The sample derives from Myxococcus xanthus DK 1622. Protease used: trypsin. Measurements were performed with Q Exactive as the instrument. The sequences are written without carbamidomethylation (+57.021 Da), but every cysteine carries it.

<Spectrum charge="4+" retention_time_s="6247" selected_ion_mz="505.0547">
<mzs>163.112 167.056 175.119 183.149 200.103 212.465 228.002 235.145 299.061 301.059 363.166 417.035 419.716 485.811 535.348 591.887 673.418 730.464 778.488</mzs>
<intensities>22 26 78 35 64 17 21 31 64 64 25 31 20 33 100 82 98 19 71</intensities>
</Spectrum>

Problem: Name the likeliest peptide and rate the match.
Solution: AQYVPLYLVELVRGLKR - almost certain

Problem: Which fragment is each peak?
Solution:
175.12 y_1+
200.10 b_2+
363.17 b_3+
485.81 y_8++
535.35 y_9++
591.89 y_10++
673.42 y_11++
778.49 y_13++

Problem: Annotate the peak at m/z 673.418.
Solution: That peak, m/z 673.418, is y_11++: the last 11 residues (YLVELVRGLKR), charge 2+.